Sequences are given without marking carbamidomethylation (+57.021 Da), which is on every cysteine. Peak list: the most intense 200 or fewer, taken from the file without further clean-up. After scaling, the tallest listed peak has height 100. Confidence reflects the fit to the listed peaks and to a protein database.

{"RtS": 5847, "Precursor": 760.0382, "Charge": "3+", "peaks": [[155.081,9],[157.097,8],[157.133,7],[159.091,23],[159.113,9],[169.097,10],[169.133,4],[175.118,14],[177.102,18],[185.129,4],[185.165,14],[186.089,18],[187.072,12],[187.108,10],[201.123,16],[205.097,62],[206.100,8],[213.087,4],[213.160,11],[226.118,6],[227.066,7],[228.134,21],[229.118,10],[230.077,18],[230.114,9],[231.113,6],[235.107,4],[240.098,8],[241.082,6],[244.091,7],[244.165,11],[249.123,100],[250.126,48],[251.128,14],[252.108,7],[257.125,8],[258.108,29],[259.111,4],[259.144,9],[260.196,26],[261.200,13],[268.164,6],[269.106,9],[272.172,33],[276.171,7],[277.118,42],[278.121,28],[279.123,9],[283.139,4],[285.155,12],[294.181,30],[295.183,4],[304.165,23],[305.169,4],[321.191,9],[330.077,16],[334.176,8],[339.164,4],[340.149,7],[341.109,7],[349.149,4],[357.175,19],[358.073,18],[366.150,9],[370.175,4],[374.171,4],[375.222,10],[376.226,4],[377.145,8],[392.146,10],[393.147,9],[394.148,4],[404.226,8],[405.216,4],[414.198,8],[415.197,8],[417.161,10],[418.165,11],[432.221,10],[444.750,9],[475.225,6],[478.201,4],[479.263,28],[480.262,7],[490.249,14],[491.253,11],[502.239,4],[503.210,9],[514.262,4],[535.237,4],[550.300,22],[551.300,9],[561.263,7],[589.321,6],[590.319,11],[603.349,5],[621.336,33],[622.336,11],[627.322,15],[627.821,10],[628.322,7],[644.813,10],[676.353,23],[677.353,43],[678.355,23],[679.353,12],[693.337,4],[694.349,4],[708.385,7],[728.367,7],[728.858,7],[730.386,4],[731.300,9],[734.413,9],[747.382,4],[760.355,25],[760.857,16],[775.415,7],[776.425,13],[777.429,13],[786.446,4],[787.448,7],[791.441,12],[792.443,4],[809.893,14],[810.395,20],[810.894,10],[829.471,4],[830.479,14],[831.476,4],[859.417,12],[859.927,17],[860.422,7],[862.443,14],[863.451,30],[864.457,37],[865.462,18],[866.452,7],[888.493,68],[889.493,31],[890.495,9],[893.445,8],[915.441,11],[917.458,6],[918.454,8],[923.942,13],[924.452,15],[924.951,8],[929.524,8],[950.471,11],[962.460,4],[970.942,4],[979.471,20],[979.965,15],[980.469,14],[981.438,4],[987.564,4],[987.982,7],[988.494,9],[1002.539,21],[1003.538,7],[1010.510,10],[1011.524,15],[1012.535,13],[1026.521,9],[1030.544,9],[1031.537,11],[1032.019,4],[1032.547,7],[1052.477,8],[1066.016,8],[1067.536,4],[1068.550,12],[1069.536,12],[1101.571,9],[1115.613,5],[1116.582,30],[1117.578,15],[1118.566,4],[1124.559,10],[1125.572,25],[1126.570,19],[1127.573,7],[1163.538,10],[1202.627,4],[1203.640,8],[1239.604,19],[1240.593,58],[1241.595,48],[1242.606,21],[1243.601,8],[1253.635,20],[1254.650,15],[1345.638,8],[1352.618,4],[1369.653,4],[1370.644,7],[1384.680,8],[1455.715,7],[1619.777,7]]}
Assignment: FGVQEVYAMHNNPGLAAGQFK
Conf.: confident, 99%
Close rivals: none found
PTMs: none; Explained intensity: 31%; Bond coverage: 18 of 20; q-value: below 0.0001; Organism: Ruegeria pomeroyi; Measured neutral mass: 2277.093 Da; Order taken from the database: G18-Q19, F20-K21
Marked peaks: y2 = 294.18, y4 = 479.26, y5 = 550.30, y6 = 621.34, y7 = 734.41, y8 = 791.44, y9 = 888.49, y9^2 = 444.75, y10 = 1002.54, y11 = 1116.58, y12 = 1253.64, y12^2 = 627.32, y13 = 1384.68, y14 = 1455.72, y14^2 = 728.37, y15^2 = 809.89, y16^2 = 859.42, y17^2 = 923.94, y18^2 = 987.98, y20^2 = 1066.02, b2 = 205.10, b3 = 304.17, b4 = 432.22, b5 = 561.26, y3-H2O = 404.23, y3-NH3 = 405.22, y17-NH3^2 = 915.44, y18-NH3^2 = 979.47, a2 = 177.10, a3 = 276.17, int AGQ = 257.13, int PGL = 268.16, int GVQ = 285.16, int VYA = 334.18, int VQE-H2O = 339.16, int VQE = 357.18, int YAM = 366.15, int GVQE = 414.20, int YAMH = 503.21, b2 13C = 206.10, y2 13C = 295.18, b3 13C = 305.17, y4 13C = 480.26, y5 13C = 551.30, y6 13C = 622.34, y12^2 13C = 627.82, y12^2 13C2 = 628.32, y8 13C = 792.44, y15^2 13C = 810.40, y15^2 13C2 = 810.89, y9 13C = 889.49, y9 13C2 = 890.50, y18-NH3^2 13C = 979.97, y18-NH3^2 13C2 = 980.47, y10 13C = 1003.54, y11 13C = 1117.58

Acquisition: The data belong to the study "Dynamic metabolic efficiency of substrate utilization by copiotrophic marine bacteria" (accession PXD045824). The study's record names Alteromonas macleodii and Ruegeria pomeroyi DSS-3. Sample conditions: strain: DSS-3; material: cells; medium: acetate. enzyme=trypsin. Mass spectrometer: Orbitrap Fusion.